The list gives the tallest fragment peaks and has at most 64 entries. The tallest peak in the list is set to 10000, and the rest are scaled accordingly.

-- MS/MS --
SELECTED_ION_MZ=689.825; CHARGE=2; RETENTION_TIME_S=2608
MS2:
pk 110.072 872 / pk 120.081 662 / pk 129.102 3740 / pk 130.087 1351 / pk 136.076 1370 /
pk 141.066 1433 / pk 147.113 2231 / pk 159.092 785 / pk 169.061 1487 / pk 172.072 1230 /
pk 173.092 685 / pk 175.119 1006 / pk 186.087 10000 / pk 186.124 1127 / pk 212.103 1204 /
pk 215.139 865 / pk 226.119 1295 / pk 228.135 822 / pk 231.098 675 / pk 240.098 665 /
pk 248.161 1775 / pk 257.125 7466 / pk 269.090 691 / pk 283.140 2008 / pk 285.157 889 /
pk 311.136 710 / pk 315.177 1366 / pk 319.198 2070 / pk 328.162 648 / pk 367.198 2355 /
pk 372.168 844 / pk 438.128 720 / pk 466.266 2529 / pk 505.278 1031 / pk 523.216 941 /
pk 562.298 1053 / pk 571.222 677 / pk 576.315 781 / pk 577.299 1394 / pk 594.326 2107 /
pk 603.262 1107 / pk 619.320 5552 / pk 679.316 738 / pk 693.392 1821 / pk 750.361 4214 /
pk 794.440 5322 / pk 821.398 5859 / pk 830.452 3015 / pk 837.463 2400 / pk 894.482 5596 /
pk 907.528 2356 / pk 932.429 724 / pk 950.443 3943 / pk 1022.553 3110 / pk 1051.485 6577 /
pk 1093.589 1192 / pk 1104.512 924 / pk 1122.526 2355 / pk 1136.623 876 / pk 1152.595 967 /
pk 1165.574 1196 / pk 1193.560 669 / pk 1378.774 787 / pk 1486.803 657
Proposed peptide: ANAATEAMGGWATK, 99%
Mods: none
Elemental formula: C58H91N17O20S
Calculated mass: 1377.6347 Da
Intensity explained: 53%
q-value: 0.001
Measured neutral mass: 1377.635 Da
Termini: one end was not made by the enzyme
Order taken from the database: A1-N2
Peak identities:
186.087	b2
257.125	b3
1051.485	y10
821.398	y8
619.320	y6
750.361	y7
950.443	y9
129.102	y1-H2O
1122.526	y11
147.113	y1
319.198	y3
248.161	y2
169.061	b2-NH3
130.087	y1-NH3
562.298	y5
505.278	y4
1104.512	y11-H2O
372.168	int(GGWA)
159.092	imm. W
932.429	y9-H2O
311.136	b4-NH3
173.092	int(AT)
231.098	int(TE)
1193.560	y12
240.098	b3-NH3
328.162	b4

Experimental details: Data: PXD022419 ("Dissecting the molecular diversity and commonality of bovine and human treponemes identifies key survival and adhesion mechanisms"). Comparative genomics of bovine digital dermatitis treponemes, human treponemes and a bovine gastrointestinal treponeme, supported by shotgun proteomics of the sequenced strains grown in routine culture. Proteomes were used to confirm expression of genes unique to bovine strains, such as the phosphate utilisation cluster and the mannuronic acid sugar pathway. Sample conditions: organism: Treponema phagedenis; material: cell pellet. For digestion, trypsin was used. The spectra were recorded on Q Exactive.